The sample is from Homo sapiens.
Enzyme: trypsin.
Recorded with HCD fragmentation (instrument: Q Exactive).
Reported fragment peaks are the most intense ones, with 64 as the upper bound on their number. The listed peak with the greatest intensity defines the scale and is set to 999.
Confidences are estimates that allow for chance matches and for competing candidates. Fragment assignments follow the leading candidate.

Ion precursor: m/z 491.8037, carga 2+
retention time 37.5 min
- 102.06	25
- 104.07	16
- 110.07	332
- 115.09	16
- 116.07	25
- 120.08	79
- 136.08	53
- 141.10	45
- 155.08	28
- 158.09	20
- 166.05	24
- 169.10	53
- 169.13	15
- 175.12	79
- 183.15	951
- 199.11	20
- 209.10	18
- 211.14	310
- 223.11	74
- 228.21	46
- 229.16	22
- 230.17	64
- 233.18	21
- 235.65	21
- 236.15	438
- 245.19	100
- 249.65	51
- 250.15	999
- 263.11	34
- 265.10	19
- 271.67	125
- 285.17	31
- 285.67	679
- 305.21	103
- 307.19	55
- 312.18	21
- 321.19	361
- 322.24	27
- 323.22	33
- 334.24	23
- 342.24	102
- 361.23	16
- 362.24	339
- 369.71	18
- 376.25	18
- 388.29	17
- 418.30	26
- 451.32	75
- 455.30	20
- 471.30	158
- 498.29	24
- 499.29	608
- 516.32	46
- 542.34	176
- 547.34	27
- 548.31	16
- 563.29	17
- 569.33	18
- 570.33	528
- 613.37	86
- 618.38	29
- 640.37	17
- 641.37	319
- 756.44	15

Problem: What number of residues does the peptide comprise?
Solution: It has 7 residues.

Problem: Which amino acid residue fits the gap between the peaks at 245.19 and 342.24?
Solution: The two peaks differ by 97.05; this matches proline (P), residue mass 97.05.

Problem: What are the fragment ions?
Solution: y2 (245.19), y3 (342.24), b1 (362.24), b2 (499.29), b3 (570.33), b4 (641.37), b4++ (321.19), b5++ (369.71), b4-H2O++ (312.18), a1 (334.24), a2 (471.30), a3 (542.34), a4 (613.37), imm H (110.07), whole tag (305.21)

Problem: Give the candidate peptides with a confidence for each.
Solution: (+304.21)-GHAAPIL [0.90]

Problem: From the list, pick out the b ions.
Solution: b1, b2, b3, b4 and b5.

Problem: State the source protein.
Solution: Transketolase-like protein 2 (TKTL2, Q9H0I9), residues 77 to 83; number of other genes with the same peptide: 2.

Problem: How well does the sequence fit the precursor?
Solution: Calc. m/z 491.8039, error -0.4 ppm.